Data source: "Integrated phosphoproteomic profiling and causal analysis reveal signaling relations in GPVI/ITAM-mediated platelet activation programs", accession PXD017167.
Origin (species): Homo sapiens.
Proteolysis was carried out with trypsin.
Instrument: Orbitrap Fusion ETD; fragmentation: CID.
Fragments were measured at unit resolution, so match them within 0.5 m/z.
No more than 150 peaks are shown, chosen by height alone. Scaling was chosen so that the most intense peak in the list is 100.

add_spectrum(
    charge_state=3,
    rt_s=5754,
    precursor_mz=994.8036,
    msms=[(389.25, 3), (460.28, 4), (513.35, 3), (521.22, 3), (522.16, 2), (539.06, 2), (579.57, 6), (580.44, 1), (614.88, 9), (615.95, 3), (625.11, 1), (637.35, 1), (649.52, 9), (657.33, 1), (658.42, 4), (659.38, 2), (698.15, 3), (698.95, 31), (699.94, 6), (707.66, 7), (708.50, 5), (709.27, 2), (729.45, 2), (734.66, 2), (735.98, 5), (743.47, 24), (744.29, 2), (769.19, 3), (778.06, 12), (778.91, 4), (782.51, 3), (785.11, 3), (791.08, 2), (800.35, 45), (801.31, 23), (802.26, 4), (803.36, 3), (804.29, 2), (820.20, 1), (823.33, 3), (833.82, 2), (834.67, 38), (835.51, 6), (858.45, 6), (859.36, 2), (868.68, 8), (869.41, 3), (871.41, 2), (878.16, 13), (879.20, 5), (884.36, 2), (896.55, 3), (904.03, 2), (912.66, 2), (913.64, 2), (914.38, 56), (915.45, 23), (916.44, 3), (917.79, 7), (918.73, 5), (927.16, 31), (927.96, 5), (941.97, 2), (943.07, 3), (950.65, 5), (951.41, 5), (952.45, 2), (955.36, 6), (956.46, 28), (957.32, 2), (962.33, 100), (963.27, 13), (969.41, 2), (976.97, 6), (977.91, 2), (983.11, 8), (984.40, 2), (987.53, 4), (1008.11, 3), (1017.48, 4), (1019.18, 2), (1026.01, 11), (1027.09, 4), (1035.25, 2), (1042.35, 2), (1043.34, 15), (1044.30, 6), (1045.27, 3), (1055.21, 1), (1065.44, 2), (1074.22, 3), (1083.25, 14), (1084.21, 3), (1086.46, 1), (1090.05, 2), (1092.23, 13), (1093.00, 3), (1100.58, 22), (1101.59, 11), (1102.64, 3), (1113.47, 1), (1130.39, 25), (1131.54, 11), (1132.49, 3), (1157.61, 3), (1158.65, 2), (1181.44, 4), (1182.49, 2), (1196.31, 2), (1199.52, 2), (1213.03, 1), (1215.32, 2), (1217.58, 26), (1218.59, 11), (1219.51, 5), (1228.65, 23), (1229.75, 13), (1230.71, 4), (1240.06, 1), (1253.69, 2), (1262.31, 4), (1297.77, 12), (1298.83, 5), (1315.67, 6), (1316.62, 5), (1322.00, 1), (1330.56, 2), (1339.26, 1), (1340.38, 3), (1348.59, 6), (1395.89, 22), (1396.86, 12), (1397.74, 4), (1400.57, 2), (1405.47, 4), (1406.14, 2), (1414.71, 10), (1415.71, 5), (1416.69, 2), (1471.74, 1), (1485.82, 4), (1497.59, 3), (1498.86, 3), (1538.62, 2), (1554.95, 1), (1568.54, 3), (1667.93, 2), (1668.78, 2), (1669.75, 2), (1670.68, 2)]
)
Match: (+229.16)-GLISEEELGASVAS(+79.97)LSSENPY(+79.97)ATIR (confidence 95%)
Modified residues: a TMT 6/10/11-plex tag on the N-terminus, phosphorylation on S14 and phosphorylation on Y21
Theoretical neutral mass: 2981.3875 Da
Error: +0.5 ppm
Explained intensity: 65%
Bonds covered: 17 of 24
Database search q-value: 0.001
Protein's organism: Homo sapiens
Annotation: 389.25 [y_3], 460.28 [y_4], 800.35 [y_6], 914.38 [y_7], 1043.34 [y_8], 1130.39 [y_9], 1217.58 [y_10], 1497.59 [y_12], 1568.54 [y_13], 941.97 [y_17 2+], 513.35 [b_3], 729.45 [b_5], 858.45 [b_6], 987.53 [b_7], 1100.58 [b_8], 1157.61 [b_9], 1228.65 [b_10], 1315.67 [b_11], 1414.71 [b_12], 1485.82 [b_13], 743.47 [b_13 2+], 927.16 [b_16 2+], 1092.23 [b_19 2+], 1297.77 [b_22 2+], 698.95 [b_12-H2O 2+], 778.06 [b_14-H3PO4 2+], 1667.93 [b_15-H3PO4], 1026.01 [b_18-H2O 2+], 1083.25 [b_19-H2O 2+], 1395.89 [b_24-H2O 2+], 834.67 [y_14 2+ or b_15-H3PO4 2+], 878.16 [b_16-H3PO4 2+ or y_15 2+], 962.33 [parent-H3PO4 3+], 801.31 [y_6 isotope], 859.36 [b_6 isotope], 915.45 [y_7 isotope], 1044.30 [y_8 isotope], 1101.59 [b_8 isotope], 1131.54 [y_9 isotope], 1158.65 [b_9 isotope], 1218.59 [y_10 isotope], 1229.75 [b_10 isotope], 1316.62 [b_11 isotope], 1415.71 [b_12 isotope]